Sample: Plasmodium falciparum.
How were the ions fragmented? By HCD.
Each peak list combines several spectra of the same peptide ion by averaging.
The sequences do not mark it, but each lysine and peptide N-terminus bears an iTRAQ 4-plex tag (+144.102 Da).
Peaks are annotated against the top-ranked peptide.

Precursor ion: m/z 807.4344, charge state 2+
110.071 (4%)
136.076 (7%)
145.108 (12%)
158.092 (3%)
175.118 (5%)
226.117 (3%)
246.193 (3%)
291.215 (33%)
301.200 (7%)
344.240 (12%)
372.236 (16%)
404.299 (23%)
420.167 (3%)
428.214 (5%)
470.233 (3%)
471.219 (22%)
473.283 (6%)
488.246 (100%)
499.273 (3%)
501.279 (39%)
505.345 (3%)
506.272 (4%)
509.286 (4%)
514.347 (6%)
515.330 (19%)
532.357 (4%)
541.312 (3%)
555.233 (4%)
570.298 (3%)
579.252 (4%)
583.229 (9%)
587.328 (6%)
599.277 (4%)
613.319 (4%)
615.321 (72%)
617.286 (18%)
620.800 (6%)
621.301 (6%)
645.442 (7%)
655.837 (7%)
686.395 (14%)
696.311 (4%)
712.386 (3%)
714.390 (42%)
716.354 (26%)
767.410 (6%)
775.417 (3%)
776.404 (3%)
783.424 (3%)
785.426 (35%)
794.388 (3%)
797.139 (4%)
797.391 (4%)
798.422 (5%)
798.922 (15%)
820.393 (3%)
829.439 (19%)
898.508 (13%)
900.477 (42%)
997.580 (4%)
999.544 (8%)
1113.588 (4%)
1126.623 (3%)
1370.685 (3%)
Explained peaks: 145.108 whole tag, 158.092 y1-NH3, 175.118 y1, 301.200 b2, 344.240 a3, 372.236 b3, 470.233 y4-H2O, 471.219 y4-NH3, 473.283 a4, 488.246 y4, 501.279 b4, 587.328 a5, 599.277 y5-H2O, 615.321 b5, 617.286 y5, 686.395 a6, 714.390 b6, 716.354 y6, 767.410 b7-H2O, 785.426 b7, 798.422 precursor-H2O^2, 798.922 precursor-NH3^2, 829.439 y7, 898.508 b8, 900.477 y8, 997.580 b9, 999.544 y9, 1113.588 y10, 1126.623 b10, 1370.685 y13
First choice: VGAENVAIVEPSER - 0.99
Calculated mass: 1612.8542 Da; Bond coverage: 11 of 13; Order not shown by the fragments: P11-E13